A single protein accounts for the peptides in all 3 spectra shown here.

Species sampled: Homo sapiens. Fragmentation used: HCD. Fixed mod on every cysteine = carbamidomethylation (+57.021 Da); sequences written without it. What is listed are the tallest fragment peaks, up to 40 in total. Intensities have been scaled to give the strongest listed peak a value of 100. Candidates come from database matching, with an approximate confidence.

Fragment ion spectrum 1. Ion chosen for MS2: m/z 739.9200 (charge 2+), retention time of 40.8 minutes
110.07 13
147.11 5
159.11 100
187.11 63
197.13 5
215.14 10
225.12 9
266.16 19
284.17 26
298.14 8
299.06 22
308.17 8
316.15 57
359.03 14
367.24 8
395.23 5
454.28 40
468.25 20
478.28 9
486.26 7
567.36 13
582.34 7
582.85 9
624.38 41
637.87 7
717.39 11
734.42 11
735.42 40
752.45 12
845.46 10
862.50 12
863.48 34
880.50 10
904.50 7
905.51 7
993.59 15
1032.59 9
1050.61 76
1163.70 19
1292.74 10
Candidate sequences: {"SVELGLQQGIGLHK": 0.99}
Annotated peaks: imm. H at 110.07, y1 at 147.11, a2 at 159.11, b2 at 187.11, y2-H2O at 266.16, y2 at 284.17, b3-H2O at 298.14, int GLH at 308.17, b3 at 316.15, y4 at 454.28, b5-H2O at 468.25, b5 at 486.26, y5 at 567.36, y6 at 624.38, y12-H2O²⁺ at 637.87, y7-NH3 at 735.42, y7 at 752.45, y8-NH3 at 863.48, y8 at 880.50, y9 at 993.59, y10 at 1050.61, y11 at 1163.70, y12 at 1292.74

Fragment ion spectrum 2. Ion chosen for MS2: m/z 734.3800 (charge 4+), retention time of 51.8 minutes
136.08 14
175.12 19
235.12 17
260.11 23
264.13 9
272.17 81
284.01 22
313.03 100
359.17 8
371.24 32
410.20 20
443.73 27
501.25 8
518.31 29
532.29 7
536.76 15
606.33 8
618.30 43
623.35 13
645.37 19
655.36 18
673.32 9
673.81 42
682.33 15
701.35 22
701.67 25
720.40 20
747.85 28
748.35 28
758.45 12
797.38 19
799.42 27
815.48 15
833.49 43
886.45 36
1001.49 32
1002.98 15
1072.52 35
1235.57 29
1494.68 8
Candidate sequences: {"IPHTLTLGPPSQVVMQYADSGSHFVPR": 0.99}
Annotated peaks: imm. Y at 136.08, y1 at 175.12, int PH at 235.12, int MQ at 260.11, y2 at 272.17, int VMQ at 359.17, y3 at 371.24, int PPSQ at 410.20, y8²⁺ at 443.73, y9²⁺ at 501.25, y4 at 518.31, y10²⁺ at 536.76, y11²⁺ at 618.30, b6-H2O at 645.37, y5 at 655.36, y12-H2O²⁺ at 673.32, y12-NH3²⁺ at 673.81, y12²⁺ at 682.33, y19³⁺ at 701.35, y13²⁺ at 747.85, y13²⁺ iso1 at 748.35, b7-H2O at 758.45, y14²⁺ at 797.38, y7 at 799.42, b8-H2O at 815.48, b8 at 833.49, y8 at 886.45, y9 at 1001.49, y18²⁺ at 1002.98, y10 at 1072.52, y11 at 1235.57, y13 at 1494.68

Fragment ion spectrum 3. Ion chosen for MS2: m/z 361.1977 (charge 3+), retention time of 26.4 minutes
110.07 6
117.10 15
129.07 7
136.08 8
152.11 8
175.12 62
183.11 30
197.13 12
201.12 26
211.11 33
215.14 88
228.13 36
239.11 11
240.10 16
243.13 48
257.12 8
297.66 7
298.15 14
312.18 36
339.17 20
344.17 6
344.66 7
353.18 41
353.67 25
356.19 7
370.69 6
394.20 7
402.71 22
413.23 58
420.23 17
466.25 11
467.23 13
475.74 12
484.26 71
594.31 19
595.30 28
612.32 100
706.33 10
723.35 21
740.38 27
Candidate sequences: {"LEVQQATHR": 0.99}
Annotated peaks: imm. H at 110.07, y1 at 175.12, a2 at 215.14, int VQ at 228.13, int TH at 239.11, b2 at 243.13, int QQ at 257.12, y5-H2O²⁺ at 297.66, y5-NH3²⁺ at 298.15, y2 at 312.18, int VQQ at 356.19, y6²⁺ at 370.69, y3 at 413.23, y7²⁺ at 420.23, y4-H2O at 466.25, y8-H2O²⁺ at 475.74, y4 at 484.26, y5-H2O at 594.31, y5-NH3 at 595.30, y5 at 612.32, y6-NH3 at 723.35, y6 at 740.38

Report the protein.
Ataxin-1 (ATXN1, P54253).

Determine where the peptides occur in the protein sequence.
SVELGLQQGIGLHK (66-79), IPHTLTLGPPSQVVMQYADSGSHFVPR (277-303), LEVQQATHR (395-403).

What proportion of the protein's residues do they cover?
They cover 6% of the protein, 50 of its 815 residues.